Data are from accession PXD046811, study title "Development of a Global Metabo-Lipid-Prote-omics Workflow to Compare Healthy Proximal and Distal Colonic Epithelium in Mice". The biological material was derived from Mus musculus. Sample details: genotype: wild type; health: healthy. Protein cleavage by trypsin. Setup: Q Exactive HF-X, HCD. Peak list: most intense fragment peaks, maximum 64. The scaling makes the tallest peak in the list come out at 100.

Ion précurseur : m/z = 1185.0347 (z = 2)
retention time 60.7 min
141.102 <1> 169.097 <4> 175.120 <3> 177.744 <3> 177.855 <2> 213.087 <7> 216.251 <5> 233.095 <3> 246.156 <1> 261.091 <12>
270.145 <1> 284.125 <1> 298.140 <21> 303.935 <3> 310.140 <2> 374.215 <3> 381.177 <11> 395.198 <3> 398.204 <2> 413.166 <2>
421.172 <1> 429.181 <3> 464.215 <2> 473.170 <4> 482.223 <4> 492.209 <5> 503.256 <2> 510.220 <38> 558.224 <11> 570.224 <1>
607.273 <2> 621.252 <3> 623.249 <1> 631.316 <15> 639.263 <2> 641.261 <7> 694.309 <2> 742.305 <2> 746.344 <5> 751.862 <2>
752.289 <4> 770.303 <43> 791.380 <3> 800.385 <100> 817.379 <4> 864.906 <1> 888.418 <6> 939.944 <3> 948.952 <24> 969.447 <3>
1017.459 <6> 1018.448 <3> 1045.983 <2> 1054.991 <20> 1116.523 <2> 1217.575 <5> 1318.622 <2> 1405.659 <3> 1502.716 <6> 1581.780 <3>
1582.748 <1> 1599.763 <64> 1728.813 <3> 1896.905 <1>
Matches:
  MEPDPAEPPSTTVEAAN(+0.98)GAEQAR | 99%
Chemical formula: C97H153N27O40S
Precursor error: +2.5 ppm
Source protein: Smoothelin (Smtn, Q921U8)
Precursor neutral mass: 2368.055 Da
Order not shown by the fragments: M1-E2, P3-D4, G18-A19
Ion assignments:
141.102,int(PA-CO)
169.097,int(PA)
175.120,y1
213.087,int(PD)
233.095,a2
246.156,y2
261.091,b2
284.125,int(DPA)
298.140,int(PAE)
310.140,int(PDP)
374.215,y3
381.177,int(PDPA)
413.166,int(DPAE)
473.170,b4
503.256,y4
510.220,int(PDPAE)
570.224,b5
607.273,int(PDPAEP)
623.249,b6-H2O
631.316,y6
641.261,b6
742.305,a7
746.344,y7
751.862,y15 2+
752.289,b7-H2O
770.303,b7
791.380,y16-H2O 2+
800.385,y16 2+
817.379,y8
864.906,y17 2+
888.418,y9
939.944,y19-H2O 2+
948.952,y19 2+
1017.459,y10
1045.983,y21-H2O 2+
1054.991,y21 2+
1116.523,y11
1217.575,y12
1318.622,y13
1405.659,y14
1502.716,y15
1582.748,y16-NH3
1599.763,y16
1728.813,y17
1896.905,y19